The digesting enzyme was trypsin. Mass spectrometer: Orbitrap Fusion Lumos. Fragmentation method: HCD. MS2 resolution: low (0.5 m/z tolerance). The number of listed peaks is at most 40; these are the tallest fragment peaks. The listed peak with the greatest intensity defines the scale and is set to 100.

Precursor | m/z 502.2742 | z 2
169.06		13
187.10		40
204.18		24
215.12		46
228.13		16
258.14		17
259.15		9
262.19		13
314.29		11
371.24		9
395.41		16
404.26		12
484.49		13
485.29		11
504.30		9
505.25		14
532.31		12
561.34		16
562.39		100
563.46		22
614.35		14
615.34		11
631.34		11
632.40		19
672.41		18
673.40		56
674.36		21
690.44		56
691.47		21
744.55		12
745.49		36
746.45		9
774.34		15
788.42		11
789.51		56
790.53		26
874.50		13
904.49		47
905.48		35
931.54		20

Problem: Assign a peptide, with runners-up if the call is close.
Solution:
* VDVQGTSIGK	high

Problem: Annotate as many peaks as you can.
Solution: a2 (187.10), y2 (204.18), b2 (215.12), b3 (314.29), y8++ (395.41), y4 (404.26), y5 (505.25), y6 (562.39), y6 iso1 (563.46), y7-H2O (672.41), y7-NH3 (673.40), y7-NH3 iso1 (674.36), y7 (690.44), y7 iso1 (691.47), y8 (789.51), y8 iso1 (790.53), y9 (904.49), y9 iso1 (905.48)

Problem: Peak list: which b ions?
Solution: b2 and b3.